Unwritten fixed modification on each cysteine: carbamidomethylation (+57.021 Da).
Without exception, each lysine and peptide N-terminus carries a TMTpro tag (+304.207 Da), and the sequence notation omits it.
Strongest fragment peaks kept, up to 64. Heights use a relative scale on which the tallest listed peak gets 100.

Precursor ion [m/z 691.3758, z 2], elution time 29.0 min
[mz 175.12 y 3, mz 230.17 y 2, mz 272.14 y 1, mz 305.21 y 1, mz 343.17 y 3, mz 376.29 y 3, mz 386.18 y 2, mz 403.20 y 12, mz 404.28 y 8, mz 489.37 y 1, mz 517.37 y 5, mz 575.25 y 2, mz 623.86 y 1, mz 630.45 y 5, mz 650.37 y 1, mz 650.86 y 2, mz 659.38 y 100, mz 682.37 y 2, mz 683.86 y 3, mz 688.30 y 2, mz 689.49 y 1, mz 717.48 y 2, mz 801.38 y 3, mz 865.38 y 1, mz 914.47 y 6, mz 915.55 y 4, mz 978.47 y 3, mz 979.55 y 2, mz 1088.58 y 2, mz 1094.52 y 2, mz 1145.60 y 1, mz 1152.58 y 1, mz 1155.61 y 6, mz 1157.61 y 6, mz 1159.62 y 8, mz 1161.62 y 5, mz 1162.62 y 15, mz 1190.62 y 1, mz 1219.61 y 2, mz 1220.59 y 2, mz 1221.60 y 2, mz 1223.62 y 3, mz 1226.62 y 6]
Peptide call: VILSM(+15.99)DNNR
Match confidence: 0.99
Modifications: oxidation on M5 | Molecular formula: C51[13C]7H101N15[15N]2O19S | Precursor mass error: +1.1 ppm | Measured neutral mass: 1380.737 Da
Fragment annotation: precursor-CH4SO++ at 659.38, y3 at 403.20, b1 at 404.28, y8-CH4SO at 914.47, b2 at 517.37, b3 at 630.45, b6-CH4SO at 915.55, y1 at 175.12, a1 at 376.29, y7-CH4SO at 801.38, y8 at 978.47, precursor-H2O++ at 682.37, b4 at 717.48, y6-CH4SO at 688.30, y3-NH3 at 386.18, b6 at 979.55, whole tag at 305.21, a2 at 489.37, y7 at 865.38, y2-NH3 at 272.14, a4 at 689.49

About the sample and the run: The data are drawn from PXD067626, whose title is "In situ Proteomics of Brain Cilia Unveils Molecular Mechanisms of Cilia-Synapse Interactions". Source organism: Mus musculus. Sample details: extract: streptavidin-enriched biotinylated proteins; fraction: fraction 5. The digestion used trypsin. The fragmentation method was HCD.